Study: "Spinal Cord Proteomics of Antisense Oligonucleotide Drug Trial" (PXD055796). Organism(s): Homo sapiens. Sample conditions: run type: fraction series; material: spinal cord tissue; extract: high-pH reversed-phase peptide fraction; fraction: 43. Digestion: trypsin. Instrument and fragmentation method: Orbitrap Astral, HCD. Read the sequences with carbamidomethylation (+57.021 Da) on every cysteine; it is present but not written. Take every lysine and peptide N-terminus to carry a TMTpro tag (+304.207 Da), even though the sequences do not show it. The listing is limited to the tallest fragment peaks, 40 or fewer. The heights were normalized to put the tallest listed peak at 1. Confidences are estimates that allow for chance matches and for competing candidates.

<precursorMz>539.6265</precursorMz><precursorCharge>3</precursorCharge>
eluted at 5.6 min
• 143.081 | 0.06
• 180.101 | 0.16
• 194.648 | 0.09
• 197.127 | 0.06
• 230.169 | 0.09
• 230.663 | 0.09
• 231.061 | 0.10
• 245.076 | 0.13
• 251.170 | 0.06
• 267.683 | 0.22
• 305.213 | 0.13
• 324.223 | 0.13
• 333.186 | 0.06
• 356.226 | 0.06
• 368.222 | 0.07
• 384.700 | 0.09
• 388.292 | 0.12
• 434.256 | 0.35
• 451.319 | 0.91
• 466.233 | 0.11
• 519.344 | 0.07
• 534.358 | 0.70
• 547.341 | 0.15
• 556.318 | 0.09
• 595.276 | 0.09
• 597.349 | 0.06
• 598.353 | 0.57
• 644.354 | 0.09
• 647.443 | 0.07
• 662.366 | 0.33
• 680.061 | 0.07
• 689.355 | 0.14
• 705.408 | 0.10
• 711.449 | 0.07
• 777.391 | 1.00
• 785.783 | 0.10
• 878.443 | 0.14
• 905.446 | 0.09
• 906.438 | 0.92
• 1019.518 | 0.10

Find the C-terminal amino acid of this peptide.
It is lysine (K).

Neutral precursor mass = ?
1615.858 Da, found by subtracting 1.00728 from the m/z and multiplying the difference by 3.

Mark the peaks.
451.319 = y1 +K, 598.353 = y2 +M[+15.9949], 356.226 = y3²⁺ +L, 434.256 = b1 +E, 547.341 = b2 +L, 662.366 = b3 +D, 777.391 = b4 +D, 906.438 = b5 +E, 1019.518 = b6 +L, 534.358 = y2-CH4SO, 647.443 = y3-CH4SO, 324.223 = y3-CH4SO²⁺, 644.354 = b3-H2O, 519.344 = a2, 878.443 = a5, 231.061 = internal DD, 245.076 = internal DE, 305.213 = whole tag

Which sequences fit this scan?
{"ELDDELM[+15.9949]K": 0.99}